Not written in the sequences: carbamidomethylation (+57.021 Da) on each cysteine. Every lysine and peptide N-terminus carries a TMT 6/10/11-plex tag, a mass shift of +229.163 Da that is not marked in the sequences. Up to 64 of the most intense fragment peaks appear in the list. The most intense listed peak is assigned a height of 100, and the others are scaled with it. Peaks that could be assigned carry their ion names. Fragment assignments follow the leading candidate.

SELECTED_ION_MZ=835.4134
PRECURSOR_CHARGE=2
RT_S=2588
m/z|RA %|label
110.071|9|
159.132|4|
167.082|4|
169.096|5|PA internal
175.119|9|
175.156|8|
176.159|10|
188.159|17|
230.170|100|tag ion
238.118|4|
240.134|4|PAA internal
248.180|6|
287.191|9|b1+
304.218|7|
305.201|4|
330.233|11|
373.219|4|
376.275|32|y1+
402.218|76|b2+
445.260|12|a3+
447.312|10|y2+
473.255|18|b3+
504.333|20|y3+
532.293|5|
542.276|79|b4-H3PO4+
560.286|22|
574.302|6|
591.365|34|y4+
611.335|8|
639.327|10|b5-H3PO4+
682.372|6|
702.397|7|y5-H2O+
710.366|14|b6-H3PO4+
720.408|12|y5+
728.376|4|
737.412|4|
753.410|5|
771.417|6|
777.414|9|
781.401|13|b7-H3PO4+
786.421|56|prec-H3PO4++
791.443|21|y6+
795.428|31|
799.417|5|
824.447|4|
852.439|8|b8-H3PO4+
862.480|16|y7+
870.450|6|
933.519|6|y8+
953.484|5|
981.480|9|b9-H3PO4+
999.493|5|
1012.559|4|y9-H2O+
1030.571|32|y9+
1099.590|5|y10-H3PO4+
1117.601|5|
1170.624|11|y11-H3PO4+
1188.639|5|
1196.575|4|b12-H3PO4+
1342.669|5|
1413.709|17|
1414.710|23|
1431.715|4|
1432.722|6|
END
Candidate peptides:
#1 GDAS[Phospho]PAAAESGAK: secure
Calculated mass: 1668.8126 Da
Precursor error: -0.2 ppm
Backbone bonds with an ion: 12 of 12
Protein: Myristoylated alanine-rich C-kinase substrate (MARCKS, P29966)
Residues: 43-55
Peptide ends: one end was not made by the enzyme
Residues the ladder does not order: none

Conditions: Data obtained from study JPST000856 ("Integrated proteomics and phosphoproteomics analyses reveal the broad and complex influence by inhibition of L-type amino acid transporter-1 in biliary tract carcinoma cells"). Species sampled: Homo sapiens. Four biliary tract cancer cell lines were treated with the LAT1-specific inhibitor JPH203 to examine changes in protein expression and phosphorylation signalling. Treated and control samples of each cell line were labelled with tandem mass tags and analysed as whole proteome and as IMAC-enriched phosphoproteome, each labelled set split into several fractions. Peptides were produced with trypsin as the protease. Run on Q Exactive.